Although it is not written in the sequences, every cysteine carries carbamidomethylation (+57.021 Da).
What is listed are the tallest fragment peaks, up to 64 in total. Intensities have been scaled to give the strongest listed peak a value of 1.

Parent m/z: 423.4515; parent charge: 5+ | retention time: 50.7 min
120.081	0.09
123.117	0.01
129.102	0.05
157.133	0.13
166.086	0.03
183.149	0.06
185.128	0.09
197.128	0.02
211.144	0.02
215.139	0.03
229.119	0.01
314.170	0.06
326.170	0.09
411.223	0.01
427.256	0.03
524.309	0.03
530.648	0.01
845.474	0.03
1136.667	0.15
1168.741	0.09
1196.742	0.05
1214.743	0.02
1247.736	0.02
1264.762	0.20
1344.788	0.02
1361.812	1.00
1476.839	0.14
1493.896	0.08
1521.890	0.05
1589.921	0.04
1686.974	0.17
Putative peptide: AIELPIDPKLNKRRGFVF
Conf.: 0.99
Could also be: none found
Elemental formula: C99H161N27O24
Monoisotopic mass: 2112.2208 Da
Mass error: +0.2 ppm
Share of listed intensity explained: 85%
Source protein: Heterogeneous nuclear ribonucleoprotein A/B (Hnrnpab, Q99020)
Species: Mus musculus
Peaks accounted for:
120.081  F immonium
157.133  a2
166.086  y1
183.149  internal LP-28
185.128  b2
211.144  internal LP
229.119  internal ID
314.170  b3
326.170  internal PID
427.256  b4
524.309  b5
530.648  y13^3+
1136.667  y9
1247.736  y10-17
1264.762  y10
1344.788  y11-17
1361.812  y11
1476.839  y12
1589.921  y13
1686.974  y14

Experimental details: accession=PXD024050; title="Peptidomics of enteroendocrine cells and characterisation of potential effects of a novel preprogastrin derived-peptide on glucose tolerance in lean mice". The origin of the sample is Mus musculus. Sample preparation did not include digestion with a protease. The measurements were made on Q Exactive.